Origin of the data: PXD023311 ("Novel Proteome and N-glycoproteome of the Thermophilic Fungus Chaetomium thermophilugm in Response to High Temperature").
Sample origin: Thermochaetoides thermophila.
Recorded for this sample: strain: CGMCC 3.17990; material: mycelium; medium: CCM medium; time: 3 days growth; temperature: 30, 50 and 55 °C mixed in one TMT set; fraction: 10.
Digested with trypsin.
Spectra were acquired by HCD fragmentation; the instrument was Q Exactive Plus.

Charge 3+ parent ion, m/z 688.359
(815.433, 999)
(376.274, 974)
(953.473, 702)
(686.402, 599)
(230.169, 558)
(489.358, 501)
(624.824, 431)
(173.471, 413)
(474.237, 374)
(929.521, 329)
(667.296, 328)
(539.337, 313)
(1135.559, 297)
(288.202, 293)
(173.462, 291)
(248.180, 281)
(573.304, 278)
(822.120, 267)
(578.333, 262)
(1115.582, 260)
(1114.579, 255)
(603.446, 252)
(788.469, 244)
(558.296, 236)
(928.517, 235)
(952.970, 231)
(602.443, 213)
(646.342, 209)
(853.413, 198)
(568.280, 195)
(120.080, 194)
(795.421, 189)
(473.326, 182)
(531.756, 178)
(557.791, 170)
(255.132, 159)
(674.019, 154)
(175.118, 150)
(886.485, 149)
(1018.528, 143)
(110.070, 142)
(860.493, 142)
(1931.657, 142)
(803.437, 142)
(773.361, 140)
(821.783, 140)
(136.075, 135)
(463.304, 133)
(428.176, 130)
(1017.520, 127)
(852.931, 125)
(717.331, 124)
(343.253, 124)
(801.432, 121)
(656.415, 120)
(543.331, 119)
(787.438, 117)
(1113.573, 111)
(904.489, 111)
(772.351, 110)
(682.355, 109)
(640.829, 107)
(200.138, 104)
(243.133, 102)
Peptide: [TMT6plex]-EDVLEIPGGTDFYK[TMT6plex], carrying a sodium ion in place of a proton (+21.982 Da) at an undetermined site
P(correct): 0.90
Other possibilities: none
From protein: Aminopeptidase (CTHT_0067310, G0SGR7)
Annotation:
815.433: b5
376.274: y1
230.169: whole tag
624.824: y9 2+
474.237: b2
539.337: y2
1135.559: y8
573.304: b3
928.517: b6
568.280: y8 2+
120.080: imm F
795.421: y12 2+
136.075: imm Y
852.931: y13 2+
787.438: a5
682.355: precursor-H2O 3+